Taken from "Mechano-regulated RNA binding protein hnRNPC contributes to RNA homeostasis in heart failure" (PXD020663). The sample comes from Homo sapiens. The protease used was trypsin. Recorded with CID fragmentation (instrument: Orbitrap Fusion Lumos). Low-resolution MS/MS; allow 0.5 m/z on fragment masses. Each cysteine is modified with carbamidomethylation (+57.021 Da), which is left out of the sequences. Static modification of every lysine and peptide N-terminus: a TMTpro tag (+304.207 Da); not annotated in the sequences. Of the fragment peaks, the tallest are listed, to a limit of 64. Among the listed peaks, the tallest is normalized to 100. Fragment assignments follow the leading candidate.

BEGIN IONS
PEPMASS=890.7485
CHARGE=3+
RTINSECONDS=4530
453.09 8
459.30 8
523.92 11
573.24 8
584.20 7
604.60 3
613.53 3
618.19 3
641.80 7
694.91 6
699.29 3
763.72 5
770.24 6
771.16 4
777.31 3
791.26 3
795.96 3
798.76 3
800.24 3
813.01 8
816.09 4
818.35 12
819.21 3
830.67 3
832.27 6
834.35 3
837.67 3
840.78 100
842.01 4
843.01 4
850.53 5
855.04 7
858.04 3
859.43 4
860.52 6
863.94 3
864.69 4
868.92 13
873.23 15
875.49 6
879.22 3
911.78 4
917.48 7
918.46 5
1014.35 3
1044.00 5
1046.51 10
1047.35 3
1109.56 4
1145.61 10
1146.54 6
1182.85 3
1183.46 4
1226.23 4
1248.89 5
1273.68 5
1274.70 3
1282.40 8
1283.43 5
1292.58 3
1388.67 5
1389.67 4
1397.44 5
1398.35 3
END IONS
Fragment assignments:
* 453.09 = y3 +FMR
* 584.20 = y4 +M
* 770.24 = y6 +GE
* 1014.35 = y8 +ED
* 1282.40 = y11 +GPN
* 641.80 = y11^2+
* 1397.44 = y12 +D
* 699.29 = y12^2+
* 813.01 = y14^2+ +VQ
* 818.35 = b5
* 917.48 = b6 +V
* 1046.51 = b7 +E
* 523.92 = b7^2+
* 1145.61 = b8 +V
* 1273.68 = b9 +Q
* 1388.67 = b10 +D
* 694.91 = b10^2+
* 1044.00 = b17^2+
* 819.21 = b5 13C
* 918.46 = b6 13C
* 1047.35 = b7 13C
* 1146.54 = b8 13C
* 1274.70 = b9 13C
* 1283.43 = y11 13C
* 1389.67 = b10 13C
* 1398.35 = y12 13C
Proposed peptide: ELAAEVEVQDGPNEDGEMFMR [near certain, 99%]
Error: -1.4 ppm
Explained intensity: 37%
Backbone bonds with an ion: 10 of 20
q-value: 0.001
Order taken from the database: E1-E5, G11-N13, E14-D15, G16-E17, F19-R21